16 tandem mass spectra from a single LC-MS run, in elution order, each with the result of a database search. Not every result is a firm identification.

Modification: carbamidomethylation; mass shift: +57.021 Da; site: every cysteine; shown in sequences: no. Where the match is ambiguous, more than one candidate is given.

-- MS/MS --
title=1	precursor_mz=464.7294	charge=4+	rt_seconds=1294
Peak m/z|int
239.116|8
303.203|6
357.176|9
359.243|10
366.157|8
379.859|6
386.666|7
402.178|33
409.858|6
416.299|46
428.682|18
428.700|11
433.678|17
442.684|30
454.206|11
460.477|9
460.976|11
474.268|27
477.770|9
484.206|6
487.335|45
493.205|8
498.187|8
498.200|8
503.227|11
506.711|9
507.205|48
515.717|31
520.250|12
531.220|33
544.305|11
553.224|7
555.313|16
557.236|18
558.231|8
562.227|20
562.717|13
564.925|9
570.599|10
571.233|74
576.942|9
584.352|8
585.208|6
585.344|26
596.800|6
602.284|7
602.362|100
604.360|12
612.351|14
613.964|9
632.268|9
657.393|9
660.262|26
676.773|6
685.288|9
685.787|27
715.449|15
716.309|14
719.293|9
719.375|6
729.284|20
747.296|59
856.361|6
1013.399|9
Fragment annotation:
| m/z | ion |
|---|---|
| 602.362 | y5 |
| 571.233 | b9^2+ |
| 747.296 | b6 |
| 507.205 | b8^2+ |
| 416.299 | y3 |
| 487.335 | y4 |
| 402.178 | b3-18 |
| 531.220 | b4-18 |
| 442.684 | b7^2+ |
| 660.262 | b5-18 |
| 585.344 | y5-17 |
| 729.284 | b6-18 |
| 562.227 | b9-18^2+ |
| 433.678 | b7-18^2+ |
| 555.313 | y9^2+ |
| 715.449 | y6 |
| 562.717 | b9-17^2+ |
| 570.599 | b14^3+ |
| 1013.399 | b8 |
| 460.477 | p-17^4+ |
| 357.176 | internal-QID |
| 477.770 | y8-18^2+ |
| 685.288 | b11^2+ |
| 584.352 | y5-18 |
| 239.116 | b2-18 |
| 498.200 | b8-18^2+ |
| 676.773 | b11-17^2+ |
Plausible peptides:
* QQYEES[Dehydrated]HEQIDALRK - uncertain
* QQYEE[Dehydrated]SHEQIDALRK - outside chance
* QQYE[Dehydrated]ESHEQIDALRK - outside chance
* QQYEESHE[Dehydrated]QIDALRK - outside chance
The peaks do not settle the modification site.

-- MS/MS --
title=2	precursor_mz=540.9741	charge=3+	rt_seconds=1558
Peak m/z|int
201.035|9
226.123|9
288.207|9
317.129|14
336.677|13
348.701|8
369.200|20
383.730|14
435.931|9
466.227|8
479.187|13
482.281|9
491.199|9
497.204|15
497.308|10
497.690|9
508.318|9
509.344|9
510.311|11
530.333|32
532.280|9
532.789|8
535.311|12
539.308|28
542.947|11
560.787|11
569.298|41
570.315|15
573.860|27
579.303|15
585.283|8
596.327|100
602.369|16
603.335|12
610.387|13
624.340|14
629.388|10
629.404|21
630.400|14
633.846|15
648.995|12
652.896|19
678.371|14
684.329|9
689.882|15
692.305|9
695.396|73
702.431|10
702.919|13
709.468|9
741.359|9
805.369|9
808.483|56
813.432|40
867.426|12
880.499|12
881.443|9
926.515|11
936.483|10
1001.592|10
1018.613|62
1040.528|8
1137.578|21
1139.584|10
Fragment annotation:
| m/z | ion |
|---|---|
| 596.327 | y6 |
| 695.396 | y7 |
| 1018.613 | y10 |
| 808.483 | y8 |
| 813.432 | b8 |
| 539.308 | y5 |
| 573.860 | y11^2+ |
| 369.200 | y3 |
| 652.896 | y13^2+ |
| 602.369 | y12^2+ |
| 579.303 | y6-17 |
| 570.315 | b12^2+ |
| 678.371 | y7-17 |
| 317.129 | b3 |
| 926.515 | b9 |
| 1001.592 | y10-17 |
| 702.431 | y14^2+ |
| 482.281 | y4 |
| 585.283 | b6-18 |
Plausible peptides:
* GCVTGKPILVGGIHGR - secure
Bond coverage: 11 of 15; Order taken from the database: G1-C2, P7-I8, H14-R16

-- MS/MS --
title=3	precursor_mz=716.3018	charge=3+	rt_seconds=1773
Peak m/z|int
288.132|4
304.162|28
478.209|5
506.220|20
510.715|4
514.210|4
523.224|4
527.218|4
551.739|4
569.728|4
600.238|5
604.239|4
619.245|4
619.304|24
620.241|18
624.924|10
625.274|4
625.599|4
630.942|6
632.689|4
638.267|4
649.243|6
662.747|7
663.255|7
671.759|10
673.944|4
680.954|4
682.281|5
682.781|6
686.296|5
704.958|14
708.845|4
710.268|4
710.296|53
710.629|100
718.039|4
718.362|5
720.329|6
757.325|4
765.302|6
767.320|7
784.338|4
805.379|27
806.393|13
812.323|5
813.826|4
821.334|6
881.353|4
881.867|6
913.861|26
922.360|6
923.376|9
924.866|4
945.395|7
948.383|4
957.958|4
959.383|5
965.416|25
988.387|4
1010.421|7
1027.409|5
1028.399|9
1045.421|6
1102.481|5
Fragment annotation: no assignments
Plausible peptides: none found

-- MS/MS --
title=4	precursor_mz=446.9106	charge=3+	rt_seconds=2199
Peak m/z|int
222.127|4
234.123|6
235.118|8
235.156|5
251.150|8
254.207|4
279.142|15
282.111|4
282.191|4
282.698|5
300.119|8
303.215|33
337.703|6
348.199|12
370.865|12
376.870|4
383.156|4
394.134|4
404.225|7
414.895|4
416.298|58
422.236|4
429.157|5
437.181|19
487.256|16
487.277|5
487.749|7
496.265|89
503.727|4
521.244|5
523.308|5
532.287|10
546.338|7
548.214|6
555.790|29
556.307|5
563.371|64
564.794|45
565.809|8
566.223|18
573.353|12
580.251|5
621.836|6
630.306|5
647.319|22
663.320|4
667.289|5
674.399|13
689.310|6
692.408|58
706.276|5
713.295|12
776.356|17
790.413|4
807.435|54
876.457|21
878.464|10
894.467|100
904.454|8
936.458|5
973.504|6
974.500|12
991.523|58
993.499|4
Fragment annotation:
| m/z | ion |
|---|---|
| 894.467 | y7 |
| 496.265 | y8^2+ |
| 563.371 | y4 |
| 416.298 | y3 |
| 991.523 | y8 |
| 692.408 | y5 |
| 807.435 | y6 |
| 564.794 | y9^2+ |
| 303.215 | y2 |
| 555.790 | y9-18^2+ |
| 647.319 | b6 |
| 876.457 | y7-18 |
| 437.181 | internal-HPSD |
| 776.356 | b7 |
| 487.256 | y8-18^2+ |
| 674.399 | y5-18 |
| 974.500 | y8-17 |
| 348.199 | b3 |
| 532.287 | b5 |
| 251.150 | internal-IH |
| 300.119 | internal-PSD |
| 235.118 | internal-HP |
| 404.225 | y6^2+ |
| 546.338 | y4-17 |
| 487.749 | y8-17^2+ |
| 973.504 | y8-18 |
| 337.703 | y5-18^2+ |
| 282.191 | y4^2+ |
| 790.413 | y6-17 |
| 282.111 | internal-PSD-18 |
Plausible peptides:
* PIHPSDEFLKR - secure
Bond coverage: 8 of 10; Order taken from the database: P1-I2, K10-R11

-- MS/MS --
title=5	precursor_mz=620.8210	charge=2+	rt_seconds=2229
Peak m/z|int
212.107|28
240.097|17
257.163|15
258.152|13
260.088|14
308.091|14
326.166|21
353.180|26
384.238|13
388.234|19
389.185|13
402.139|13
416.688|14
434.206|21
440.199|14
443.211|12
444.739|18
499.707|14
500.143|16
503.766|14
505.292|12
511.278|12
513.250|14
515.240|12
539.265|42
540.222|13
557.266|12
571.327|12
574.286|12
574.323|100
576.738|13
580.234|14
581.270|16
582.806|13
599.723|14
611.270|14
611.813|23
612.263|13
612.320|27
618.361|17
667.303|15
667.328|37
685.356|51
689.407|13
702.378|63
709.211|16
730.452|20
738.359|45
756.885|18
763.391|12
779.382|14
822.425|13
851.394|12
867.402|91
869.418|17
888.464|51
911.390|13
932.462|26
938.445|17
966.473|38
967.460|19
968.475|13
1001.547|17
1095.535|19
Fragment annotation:
| m/z | ion |
|---|---|
| 574.323 | y5 |
| 867.402 | b7 |
| 702.378 | y6 |
| 685.356 | y6-17 |
| 888.464 | y7 |
| 738.359 | b6 |
| 539.265 | b4 |
| 966.473 | b8 |
| 667.328 | b5 |
| 212.107 | a2 |
| 612.320 | p-17^2+ |
| 353.180 | b3 |
| 611.813 | p-18^2+ |
| 1095.535 | y9-17 |
| 444.739 | y7^2+ |
| 1001.547 | y8 |
| 240.097 | b2 |
| 257.163 | y2-18 |
Plausible peptides:
* QE[Dehydrated]IWQAEVQK - probable
Bond coverage: 7 of 9; Order taken from the database: Q1-E2, Q9-K10

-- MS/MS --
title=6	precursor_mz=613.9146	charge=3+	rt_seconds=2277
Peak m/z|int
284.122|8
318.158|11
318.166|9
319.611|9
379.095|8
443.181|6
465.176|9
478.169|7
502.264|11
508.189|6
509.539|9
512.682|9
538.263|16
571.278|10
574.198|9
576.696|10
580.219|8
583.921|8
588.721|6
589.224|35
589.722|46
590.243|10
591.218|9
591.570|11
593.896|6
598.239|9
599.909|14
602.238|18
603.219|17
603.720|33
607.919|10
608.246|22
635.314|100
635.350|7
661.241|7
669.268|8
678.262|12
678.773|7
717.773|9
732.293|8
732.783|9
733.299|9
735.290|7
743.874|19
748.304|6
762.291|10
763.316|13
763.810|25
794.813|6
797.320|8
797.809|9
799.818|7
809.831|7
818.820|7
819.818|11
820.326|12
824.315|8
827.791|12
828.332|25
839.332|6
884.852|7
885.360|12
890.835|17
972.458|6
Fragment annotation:
| m/z | ion |
|---|---|
| 635.314 | y5 |
| 608.246 | p-17^3+ |
| 538.263 | y4 |
| 763.316 | y13^2+ |
| 678.262 | y11^2+ |
| 885.360 | y15^2+ isotope |
| 318.158 | y5^2+ |
| 590.243 | y15^3+ |
| 607.919 | p-18^3+ |
| 818.820 | y14-18^2+ |
| 884.852 | y15^2+ |
| 972.458 | y8 |
Plausible peptides:
* ANEGIDTESSYPYEAR with a calcium ion in place of two protons (+37.947 Da) (unlocalised) - uncertain

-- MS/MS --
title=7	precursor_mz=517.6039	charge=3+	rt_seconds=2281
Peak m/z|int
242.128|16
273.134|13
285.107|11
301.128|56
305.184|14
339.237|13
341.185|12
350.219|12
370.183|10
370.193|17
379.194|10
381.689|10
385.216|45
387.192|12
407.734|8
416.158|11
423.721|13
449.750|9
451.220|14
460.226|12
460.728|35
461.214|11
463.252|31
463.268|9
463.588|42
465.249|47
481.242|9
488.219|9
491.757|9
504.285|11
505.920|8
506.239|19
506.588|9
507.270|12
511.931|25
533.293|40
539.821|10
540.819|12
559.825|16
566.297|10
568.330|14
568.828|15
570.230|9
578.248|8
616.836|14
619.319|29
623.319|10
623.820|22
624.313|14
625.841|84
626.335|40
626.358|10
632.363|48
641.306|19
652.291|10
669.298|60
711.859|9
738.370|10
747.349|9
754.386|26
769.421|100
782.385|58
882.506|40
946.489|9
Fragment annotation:
| m/z | ion |
|---|---|
| 769.421 | y7 |
| 625.841 | y12^2+ |
| 669.298 | b6 |
| 782.385 | b7 |
| 301.128 | b2 |
| 632.363 | y6 |
| 465.249 | internal-HVLD |
| 385.216 | y7^2+ |
| 463.588 | y13^3+ isotope |
| 533.293 | y5 |
| 882.506 | y8 |
| 463.252 | y13^3+ |
| 754.386 | a7 |
| 511.931 | p-17^3+ |
| 623.820 | b11^2+ |
| 641.306 | a6 |
| 568.828 | y11^2+ isotope |
| 616.836 | y12-18^2+ |
| 305.184 | y3 |
| 451.220 | b8-18^2+ |
| 568.330 | y11^2+ |
| 273.134 | a2 |
| 350.219 | internal-VIH |
| 460.226 | b8^2+ |
| 416.158 | b3 |
| 539.821 | y10^2+ |
| 566.297 | b10^2+ |
| 570.230 | b5 |
Plausible peptides:
* YHN[Deamidated]GPVIHVLDASK - secure
Bond coverage: 11 of 13; Order taken from the database: A12-K14

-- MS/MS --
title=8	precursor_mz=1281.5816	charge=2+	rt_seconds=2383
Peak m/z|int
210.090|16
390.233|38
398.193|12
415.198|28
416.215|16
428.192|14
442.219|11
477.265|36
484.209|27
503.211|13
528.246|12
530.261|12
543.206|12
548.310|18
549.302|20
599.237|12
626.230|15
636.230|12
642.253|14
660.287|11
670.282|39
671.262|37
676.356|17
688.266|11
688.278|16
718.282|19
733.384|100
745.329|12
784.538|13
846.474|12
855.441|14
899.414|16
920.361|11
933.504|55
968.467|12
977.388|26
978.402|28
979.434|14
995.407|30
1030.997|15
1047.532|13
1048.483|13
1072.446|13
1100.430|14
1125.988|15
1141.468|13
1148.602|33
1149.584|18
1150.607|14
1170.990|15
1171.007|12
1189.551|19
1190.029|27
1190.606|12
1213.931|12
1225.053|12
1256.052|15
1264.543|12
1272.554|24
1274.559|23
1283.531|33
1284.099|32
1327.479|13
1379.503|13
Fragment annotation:
| m/z | ion |
|---|---|
| 733.384 | y8 |
| 933.504 | y10 |
| 670.282 | b7-18 |
| 390.233 | y4 |
| 671.262 | b7-17 |
| 477.265 | y5 |
| 1148.602 | y12 |
| 995.407 | b10 |
| 415.198 | b4 |
| 484.209 | b5-18 |
| 977.388 | b10-18 |
| 1272.554 | p-18^2+ |
| 548.310 | y6 |
| 676.356 | y7 |
| 416.215 | internal-TNSL |
| 688.278 | b7 |
| 1047.532 | y11 |
| 599.237 | b6-18 |
| 846.474 | y9 |
Plausible peptides:
* NAQTSDAGSYSCTATNSLGQASSVGK - probable
Bond coverage: 12 of 25; Order taken from the database: N1-T4, S5-A7, G8-Y10, S11-A14, S23-K26

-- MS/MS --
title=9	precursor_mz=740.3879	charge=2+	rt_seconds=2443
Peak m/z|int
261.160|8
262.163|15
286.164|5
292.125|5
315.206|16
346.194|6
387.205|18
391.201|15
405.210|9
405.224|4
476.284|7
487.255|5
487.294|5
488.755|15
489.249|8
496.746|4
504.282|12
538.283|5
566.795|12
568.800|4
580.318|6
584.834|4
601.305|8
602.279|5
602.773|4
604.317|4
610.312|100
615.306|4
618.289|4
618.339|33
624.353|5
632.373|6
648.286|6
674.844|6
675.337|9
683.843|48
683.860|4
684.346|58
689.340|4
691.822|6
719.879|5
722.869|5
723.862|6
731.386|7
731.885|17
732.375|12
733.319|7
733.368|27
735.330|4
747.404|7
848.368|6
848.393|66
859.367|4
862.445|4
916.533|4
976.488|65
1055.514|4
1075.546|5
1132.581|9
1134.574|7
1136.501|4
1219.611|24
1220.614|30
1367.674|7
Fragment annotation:
| m/z | ion |
|---|---|
| 610.312 | y11^2+ |
| 848.393 | y7 |
| 976.488 | y8 |
| 684.346 | y12^2+ isotope |
| 683.843 | y12^2+ |
| 618.339 | y5 |
| 1220.614 | y11 isotope |
| 733.368 | y6 |
| 1219.611 | y11 |
| 387.205 | b4-18 |
| 488.755 | y8^2+ |
| 391.201 | internal-FSGV |
| 504.282 | b5 |
| 566.795 | y10^2+ |
| 1132.581 | y10 |
| 675.337 | y12-17^2+ |
| 405.210 | b4 |
| 601.305 | y5-17 |
| 261.160 | b2 |
| 747.404 | b7 |
| 476.284 | a5 |
| 731.386 | p-18^2+ |
| 632.373 | b6 |
| 674.844 | y12-18^2+ |
| 538.283 | y9^2+ |
| 1075.546 | y9 |
| 487.294 | y4 |
Plausible peptides:
* IFSGVKDDMQIAR - secure
Bond coverage: 9 of 12; Order taken from the database: Q10-R13

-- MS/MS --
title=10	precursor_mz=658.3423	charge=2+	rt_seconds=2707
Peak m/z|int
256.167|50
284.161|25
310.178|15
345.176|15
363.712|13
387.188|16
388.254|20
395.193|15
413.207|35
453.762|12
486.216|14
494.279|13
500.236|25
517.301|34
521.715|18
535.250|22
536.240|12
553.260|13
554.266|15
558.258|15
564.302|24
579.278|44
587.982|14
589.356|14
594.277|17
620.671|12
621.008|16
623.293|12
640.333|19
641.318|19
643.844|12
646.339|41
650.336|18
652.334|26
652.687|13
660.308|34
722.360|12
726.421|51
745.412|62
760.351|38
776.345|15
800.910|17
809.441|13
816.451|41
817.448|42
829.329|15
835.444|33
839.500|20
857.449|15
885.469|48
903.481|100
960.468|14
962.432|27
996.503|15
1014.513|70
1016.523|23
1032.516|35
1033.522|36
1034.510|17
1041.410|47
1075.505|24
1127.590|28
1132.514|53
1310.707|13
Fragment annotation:
| m/z | ion |
|---|---|
| 903.481 | y8 |
| 1014.513 | y9 |
| 745.412 | y6 |
| 885.469 | y8-18 |
| 817.448 | y7 isotope |
| 646.339 | y5 |
| 816.451 | y7 |
| 413.207 | b4 |
| 517.301 | y4 |
| 1127.590 | y10 |
| 652.334 | b7-18 |
| 284.161 | b3-18 |
| 500.236 | b5 |
| 564.302 | y10^2+ |
| 388.254 | y3 |
| 387.188 | internal-SAVE |
| 395.193 | b4-18 |
| 996.503 | y9-18 |
| 553.260 | b6-18 |
Plausible peptides:
* STIE[Dehydrated]SAVEEQIK - probable
Bond coverage: 8 of 11; Source protein: Endoplasmic reticulum chaperone BIP (EDS130_LOCUS30313, A0A815D9H1); Order taken from the database: S1-T2, Q10-K12

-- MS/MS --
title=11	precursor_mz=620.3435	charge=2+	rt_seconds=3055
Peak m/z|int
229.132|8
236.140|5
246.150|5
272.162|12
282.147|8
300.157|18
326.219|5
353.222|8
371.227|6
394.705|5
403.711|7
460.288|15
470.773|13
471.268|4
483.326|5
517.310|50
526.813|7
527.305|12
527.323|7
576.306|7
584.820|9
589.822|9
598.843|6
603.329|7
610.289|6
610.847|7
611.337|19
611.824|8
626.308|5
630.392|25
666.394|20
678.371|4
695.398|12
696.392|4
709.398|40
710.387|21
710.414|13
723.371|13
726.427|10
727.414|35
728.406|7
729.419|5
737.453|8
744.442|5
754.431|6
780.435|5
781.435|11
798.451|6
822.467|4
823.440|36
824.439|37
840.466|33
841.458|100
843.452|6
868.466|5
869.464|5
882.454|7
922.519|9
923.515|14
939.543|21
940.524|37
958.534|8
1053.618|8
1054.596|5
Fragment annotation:
| m/z | ion |
|---|---|
| 841.458 | y8 |
| 517.310 | y5 |
| 709.398 | y7-18 |
| 824.439 | y8-17 |
| 940.524 | y9 |
| 823.440 | y8-18 |
| 727.414 | y7 |
| 630.392 | y6 |
| 710.387 | y7-17 |
| 611.337 | p-18^2+ |
| 300.157 | b3 |
| 460.288 | y4 |
| 470.773 | y9^2+ |
| 723.371 | b7 |
| 272.162 | a3 |
| 527.305 | y10^2+ |
| 584.820 | y11^2+ |
| 922.519 | y9-18 |
| 282.147 | b3-18 |
| 229.132 | y2-17 |
| 611.824 | p-17^2+ |
| 1053.618 | y10 |
| 576.306 | y11-17^2+ |
| 610.289 | b6 |
Plausible peptides:
* ADLVNN[Ammonia-loss]LGTIAR - favoured
* ADLVN[Ammonia-loss]NLGTIAR - outside chance
The peaks do not settle the modification site.

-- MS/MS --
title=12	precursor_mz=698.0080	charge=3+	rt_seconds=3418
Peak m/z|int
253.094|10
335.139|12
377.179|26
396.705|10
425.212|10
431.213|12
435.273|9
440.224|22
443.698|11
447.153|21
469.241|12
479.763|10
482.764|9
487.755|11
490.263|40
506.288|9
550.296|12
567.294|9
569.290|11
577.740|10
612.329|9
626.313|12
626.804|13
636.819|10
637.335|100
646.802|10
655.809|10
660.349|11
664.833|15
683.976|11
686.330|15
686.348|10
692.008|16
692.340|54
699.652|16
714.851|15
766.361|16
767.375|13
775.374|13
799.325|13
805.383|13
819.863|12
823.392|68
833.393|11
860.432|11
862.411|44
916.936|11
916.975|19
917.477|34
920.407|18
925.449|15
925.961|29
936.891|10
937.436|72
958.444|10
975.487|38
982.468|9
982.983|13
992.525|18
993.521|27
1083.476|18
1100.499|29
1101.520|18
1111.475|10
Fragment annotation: no assignments
Plausible peptides: no reliable match

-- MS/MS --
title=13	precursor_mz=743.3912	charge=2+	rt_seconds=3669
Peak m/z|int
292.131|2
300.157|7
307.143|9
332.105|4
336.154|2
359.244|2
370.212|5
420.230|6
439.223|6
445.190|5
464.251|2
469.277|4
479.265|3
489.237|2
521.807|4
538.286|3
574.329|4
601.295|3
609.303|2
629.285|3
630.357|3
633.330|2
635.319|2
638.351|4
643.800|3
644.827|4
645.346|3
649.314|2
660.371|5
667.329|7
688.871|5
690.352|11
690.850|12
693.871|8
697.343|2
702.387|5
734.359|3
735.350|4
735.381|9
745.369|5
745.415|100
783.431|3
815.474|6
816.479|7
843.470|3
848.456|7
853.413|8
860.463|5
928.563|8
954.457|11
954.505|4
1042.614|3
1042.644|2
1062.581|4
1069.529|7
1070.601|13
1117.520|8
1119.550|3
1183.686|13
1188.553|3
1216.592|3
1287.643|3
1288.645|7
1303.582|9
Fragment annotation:
| m/z | ion |
|---|---|
| 1069.529 | y10 |
| 370.212 | y3 |
| 954.505 | y9 |
| 469.277 | y4 |
| 1287.643 | y12 |
| 1216.592 | y11 |
| 629.285 | b6-17 |
| 783.431 | y7 |
| 635.319 | y12-18^2+ |
Plausible peptides:
* VVAFDNGSNLVTLH - probable
Bond coverage: 7 of 13; Order taken from the database: N6-G7, S8-L10, T12-H14

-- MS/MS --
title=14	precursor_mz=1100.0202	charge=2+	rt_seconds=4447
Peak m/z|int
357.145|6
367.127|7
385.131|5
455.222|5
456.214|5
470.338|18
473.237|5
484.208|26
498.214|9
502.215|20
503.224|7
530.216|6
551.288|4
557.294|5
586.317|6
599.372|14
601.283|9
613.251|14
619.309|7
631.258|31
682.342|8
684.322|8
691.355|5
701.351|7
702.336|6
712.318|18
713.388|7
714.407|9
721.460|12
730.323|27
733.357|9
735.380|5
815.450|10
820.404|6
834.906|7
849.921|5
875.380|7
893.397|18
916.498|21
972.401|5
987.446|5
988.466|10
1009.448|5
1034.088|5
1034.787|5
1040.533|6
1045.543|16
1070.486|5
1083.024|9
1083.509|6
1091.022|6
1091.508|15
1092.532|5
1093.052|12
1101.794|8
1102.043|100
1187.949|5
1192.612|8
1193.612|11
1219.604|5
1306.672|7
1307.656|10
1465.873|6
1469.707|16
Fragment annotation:
| m/z | ion |
|---|---|
| 631.258 | b6 |
| 730.323 | b7 |
| 484.208 | b5-18 |
| 916.498 | y8 |
| 502.215 | b5 |
| 712.318 | b7-18 |
| 470.338 | y4 |
| 893.397 | b8 |
| 1045.543 | y9 |
| 1469.707 | y12 |
| 1091.508 | p-17^2+ |
| 599.372 | y5 |
| 613.251 | b6-18 |
| 1193.612 | y10 isotope |
| 815.450 | y7 |
| 714.407 | y6 |
| 1192.612 | y10 |
| 875.380 | b8-18 |
| 1306.672 | y11 |
| 1091.022 | p-18^2+ |
| 702.336 | a7 |
| 385.131 | b4-18 |
Plausible peptides:
* EDGTVEVYNFETTDEPVLK[Methyl] - outside chance
* EDGTVEVYNFETTDE[Methyl]PVLK - outside chance
The peaks do not settle the modification site.

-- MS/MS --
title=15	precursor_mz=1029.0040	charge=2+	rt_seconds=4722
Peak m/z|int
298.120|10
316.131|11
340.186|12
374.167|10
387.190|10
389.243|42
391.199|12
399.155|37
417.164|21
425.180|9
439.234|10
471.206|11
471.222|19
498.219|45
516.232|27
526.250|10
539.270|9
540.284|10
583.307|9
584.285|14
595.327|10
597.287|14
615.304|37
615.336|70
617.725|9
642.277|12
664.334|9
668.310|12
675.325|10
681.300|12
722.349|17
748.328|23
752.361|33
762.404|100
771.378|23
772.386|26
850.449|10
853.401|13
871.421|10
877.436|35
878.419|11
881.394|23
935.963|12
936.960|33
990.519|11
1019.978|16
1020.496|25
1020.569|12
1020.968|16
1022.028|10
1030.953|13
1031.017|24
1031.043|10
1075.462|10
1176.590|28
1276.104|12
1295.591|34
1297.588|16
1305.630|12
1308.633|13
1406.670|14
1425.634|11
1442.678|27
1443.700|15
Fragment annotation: no assignments
Plausible peptides: no reliable match

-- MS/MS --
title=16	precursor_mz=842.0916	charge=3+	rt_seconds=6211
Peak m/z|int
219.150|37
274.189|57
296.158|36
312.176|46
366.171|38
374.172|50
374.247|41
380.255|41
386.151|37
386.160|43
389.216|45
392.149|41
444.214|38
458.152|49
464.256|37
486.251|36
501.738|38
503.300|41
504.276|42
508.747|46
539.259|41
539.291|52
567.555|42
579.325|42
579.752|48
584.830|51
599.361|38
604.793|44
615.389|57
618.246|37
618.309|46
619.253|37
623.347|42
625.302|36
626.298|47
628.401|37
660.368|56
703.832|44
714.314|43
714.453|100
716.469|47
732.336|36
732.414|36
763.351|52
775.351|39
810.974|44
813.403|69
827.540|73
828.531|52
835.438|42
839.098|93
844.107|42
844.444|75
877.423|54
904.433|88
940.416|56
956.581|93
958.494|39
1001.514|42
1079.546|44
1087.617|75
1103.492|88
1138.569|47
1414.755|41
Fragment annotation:
| m/z | ion |
|---|---|
| 714.453 | y6 |
| 956.581 | y8 |
| 1087.617 | y9 |
| 827.540 | y7 |
| 615.389 | y5 |
| 274.189 | y2 |
| 389.216 | y3 |
| 714.314 | b6-18 |
Plausible peptides:
* QDPN[Deamidated]YLATFAIDSMEIVILDVR - uncertain
* Q[Deamidated]DPNYLATFAIDSMEIVILDVR - outside chance
* QDPNYLATFAIDSMEIVILDVR with an M+1 precursor - outside chance
The extra dalton could be deamidation or an isotope peak.

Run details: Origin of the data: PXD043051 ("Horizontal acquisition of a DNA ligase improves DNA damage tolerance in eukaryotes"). Source species: Adineta vaga. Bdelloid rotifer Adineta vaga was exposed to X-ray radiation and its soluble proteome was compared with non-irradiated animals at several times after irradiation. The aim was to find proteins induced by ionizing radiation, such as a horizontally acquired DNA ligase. Protein cleavage by trypsin. MS used: timsTOF Pro.